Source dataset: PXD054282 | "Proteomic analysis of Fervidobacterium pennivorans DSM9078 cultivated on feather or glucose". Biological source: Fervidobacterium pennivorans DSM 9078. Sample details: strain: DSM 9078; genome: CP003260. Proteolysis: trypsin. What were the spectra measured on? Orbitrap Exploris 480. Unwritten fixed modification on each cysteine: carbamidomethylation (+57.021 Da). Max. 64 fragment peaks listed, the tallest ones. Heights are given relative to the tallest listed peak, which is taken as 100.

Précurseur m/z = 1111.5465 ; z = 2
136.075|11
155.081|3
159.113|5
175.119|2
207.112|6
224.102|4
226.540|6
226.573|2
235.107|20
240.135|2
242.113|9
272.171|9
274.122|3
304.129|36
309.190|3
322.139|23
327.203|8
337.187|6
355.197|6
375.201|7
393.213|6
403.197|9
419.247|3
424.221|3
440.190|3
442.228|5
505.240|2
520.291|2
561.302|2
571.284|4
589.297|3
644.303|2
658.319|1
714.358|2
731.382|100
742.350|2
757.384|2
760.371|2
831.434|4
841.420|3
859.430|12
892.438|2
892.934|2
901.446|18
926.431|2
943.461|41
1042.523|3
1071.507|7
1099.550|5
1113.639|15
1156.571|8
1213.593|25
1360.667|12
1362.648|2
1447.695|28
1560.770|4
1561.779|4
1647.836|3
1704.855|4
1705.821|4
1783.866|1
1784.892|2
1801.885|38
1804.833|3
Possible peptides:
  YASVPGSISFGGGVPDPNTFPR	firm
Bond coverage: 15 of 21
Fragment ions: 175.119 y1; 272.171 y2; 520.291 y4; 731.382 y6; 943.461 y8; 1042.523 y9; 1099.550 y10; 1156.571 y11; 1213.593 y12; 1360.667 y13; 1447.695 y14; 1560.770 y15; 1801.885 y18; 901.446 y18++; 235.107 b2; 322.139 b3; 714.358 y6-NH3; 926.431 y8-NH3; 1783.866 y18-H2O; 892.438 y18-H2O++; 892.934 y18-NH3++; 304.129 b3-H2O; 403.197 b4-H2O; 644.303 b7-H2O; 757.384 b8-H2O; 207.112 a2; 155.081 int(PG); 224.102 int(PGS-H2O); 242.113 int(PGS); 355.197 int(ASVP); 442.228 int(PGSIS); 589.297 int(PGSISF); 136.075 immonium Y; 1561.779 y15 isotope